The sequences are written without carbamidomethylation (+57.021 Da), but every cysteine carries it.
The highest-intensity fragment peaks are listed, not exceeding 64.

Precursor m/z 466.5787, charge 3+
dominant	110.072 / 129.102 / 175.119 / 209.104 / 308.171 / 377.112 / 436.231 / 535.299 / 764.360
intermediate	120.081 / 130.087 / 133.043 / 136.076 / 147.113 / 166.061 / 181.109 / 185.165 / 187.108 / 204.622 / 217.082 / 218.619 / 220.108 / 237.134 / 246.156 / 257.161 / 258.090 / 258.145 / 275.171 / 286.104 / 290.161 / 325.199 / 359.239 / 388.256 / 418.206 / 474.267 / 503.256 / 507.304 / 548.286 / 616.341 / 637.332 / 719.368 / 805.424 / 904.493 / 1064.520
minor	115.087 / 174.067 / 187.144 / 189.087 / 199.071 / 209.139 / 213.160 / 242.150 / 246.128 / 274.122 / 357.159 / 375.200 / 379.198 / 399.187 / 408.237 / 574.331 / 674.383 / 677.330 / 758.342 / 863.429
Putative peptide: HAVQVVSECLQK - high, 99%
Molecular formula: C59H100N18O19S
Error: +0.7 ppm
Intensity explained: 60%
Backbone bonds with an ion: 10 of 11
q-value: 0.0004
Order taken from the database: H1-A2
Peak annotations: 110.072 -> immonium H; 129.102 -> y1-H2O; 130.087 -> y1-NH3; 133.043 -> immonium C(cam); 147.113 -> y1; 181.109 -> a2; 187.108 -> int VS; 189.087 -> int SE-CO; 199.071 -> int SE-H2O; 209.104 -> b2; 217.082 -> int SE; 218.619 -> b4^2+; 242.150 -> int LQ; 246.128 -> int CL-CO; 257.161 -> y2-H2O; 258.145 -> y2-NH3; 274.122 -> int CL; 275.171 -> y2; 290.161 -> b3-H2O; 308.171 -> b3; 377.112 -> int SEC; 388.256 -> y3; 408.237 -> a4; 436.231 -> b4; 507.304 -> a5; 535.299 -> b5; 548.286 -> y4; 677.330 -> y5; 764.360 -> y6; 863.429 -> y7

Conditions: The study's record names Spodoptera frugiperda and Trichoplusia ni. The sample: strain: Sf21; material: cells; extract: tryptic peptides, high pH reversed-phase prefractionated; method: MaxQuant Andromeda peak list, HCD FTMS. Proteins were subjected to digestion with trypsin. Where isotope peaks gave a fragment's charge, it was converted to its singly charged m/z.